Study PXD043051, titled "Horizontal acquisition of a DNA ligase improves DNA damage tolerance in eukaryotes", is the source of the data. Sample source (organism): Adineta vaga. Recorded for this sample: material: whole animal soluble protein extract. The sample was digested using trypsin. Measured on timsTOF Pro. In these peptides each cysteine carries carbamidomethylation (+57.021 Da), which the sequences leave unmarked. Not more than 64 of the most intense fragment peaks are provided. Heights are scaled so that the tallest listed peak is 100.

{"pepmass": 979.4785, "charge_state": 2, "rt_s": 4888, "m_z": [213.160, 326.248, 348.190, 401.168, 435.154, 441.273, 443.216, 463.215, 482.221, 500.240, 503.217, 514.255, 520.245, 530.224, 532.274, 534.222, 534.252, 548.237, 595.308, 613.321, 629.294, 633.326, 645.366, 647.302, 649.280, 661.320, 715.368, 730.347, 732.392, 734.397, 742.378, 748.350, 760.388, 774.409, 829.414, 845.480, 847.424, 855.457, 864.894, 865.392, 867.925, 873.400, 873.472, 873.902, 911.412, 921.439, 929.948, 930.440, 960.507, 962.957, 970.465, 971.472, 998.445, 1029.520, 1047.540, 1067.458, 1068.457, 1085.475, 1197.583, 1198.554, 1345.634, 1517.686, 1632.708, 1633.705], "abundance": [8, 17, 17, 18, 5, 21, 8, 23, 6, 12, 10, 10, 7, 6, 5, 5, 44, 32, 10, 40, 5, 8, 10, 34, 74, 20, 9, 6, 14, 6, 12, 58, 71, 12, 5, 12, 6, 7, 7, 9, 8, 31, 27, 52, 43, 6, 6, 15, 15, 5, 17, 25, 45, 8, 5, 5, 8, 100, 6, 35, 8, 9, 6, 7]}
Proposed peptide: unassigned
Neutral mass: 1956.942 Da